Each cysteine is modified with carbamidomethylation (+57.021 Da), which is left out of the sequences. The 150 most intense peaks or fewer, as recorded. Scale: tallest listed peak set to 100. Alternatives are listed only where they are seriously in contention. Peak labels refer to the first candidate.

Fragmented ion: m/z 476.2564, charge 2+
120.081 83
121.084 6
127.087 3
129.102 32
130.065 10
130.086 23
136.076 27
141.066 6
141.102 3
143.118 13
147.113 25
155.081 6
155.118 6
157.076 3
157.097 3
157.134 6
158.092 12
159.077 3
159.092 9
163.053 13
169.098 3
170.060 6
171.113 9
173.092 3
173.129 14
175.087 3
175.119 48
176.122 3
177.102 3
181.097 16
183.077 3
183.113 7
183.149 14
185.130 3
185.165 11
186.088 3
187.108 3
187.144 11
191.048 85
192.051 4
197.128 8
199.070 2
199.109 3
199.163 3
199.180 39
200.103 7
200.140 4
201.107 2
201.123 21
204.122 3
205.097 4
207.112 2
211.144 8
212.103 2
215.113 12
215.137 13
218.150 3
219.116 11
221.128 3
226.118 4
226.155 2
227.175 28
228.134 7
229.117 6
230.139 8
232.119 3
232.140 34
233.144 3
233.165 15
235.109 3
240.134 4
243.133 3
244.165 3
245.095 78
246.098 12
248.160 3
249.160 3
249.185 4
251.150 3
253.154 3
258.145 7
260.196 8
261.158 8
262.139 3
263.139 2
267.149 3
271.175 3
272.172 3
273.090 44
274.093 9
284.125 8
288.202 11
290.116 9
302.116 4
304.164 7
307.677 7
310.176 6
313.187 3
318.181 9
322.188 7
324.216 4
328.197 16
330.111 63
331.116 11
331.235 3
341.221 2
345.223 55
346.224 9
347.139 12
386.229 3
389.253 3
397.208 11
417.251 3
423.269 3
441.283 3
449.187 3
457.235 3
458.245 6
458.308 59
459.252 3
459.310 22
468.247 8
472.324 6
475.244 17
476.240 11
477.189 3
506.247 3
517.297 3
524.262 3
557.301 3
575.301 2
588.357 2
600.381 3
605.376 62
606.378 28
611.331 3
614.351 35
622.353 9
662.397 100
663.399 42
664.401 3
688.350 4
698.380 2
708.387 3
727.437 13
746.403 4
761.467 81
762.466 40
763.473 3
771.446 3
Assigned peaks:
175.12: y(1)
232.14: y(2)
345.22: y(3)
458.31: y(4)
605.38: y(5)
662.40: y(6)
761.47: y(7)
191.05: b(1)
290.12: b(2)
347.14: b(3)
158.09: y(1)-NH3
215.11: y(2)-NH3
328.20: y(3)-NH3
441.28: y(4)-NH3
226.12: b(2)-CH4SO
163.05: a(1)
129.10: int(VG-CO)
143.12: int(IG-CO)
157.10: int(VG)
171.11: int(IG)
177.10: int(GF-CO)
199.18: int(II-CO)
205.10: int(GF)
227.18: int(II)
233.17: int(FI-CO)
261.16: int(FI)
304.16: int(VGF)
318.18: int(GFI)
417.25: int(VGFI)
120.08: Imm-F
121.08: Imm-F M+1
176.12: y(1) M+1
192.05: b(1) M+1
233.14: y(2) M+1
346.22: y(3) M+1
459.31: y(4) M+1
606.38: y(5) M+1
663.40: y(6) M+1
664.40: y(6) M+2
762.47: y(7) M+1
763.47: y(7) M+2
Leading candidate: [Carbamyl]-M[Oxidation]VGFIIGR (99%)
Theoretical neutral mass: 950.5008 Da | Explained intensity: 55% | Cleavages seen: 7 of 7 | Residues the ladder does not order: none

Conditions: The biological source of the sample is Homo sapiens. The sample: run type: fraction series; strain: HEK293; material: cells; dose: 250 µg peptide; fraction: 04. Fragmented using HCD.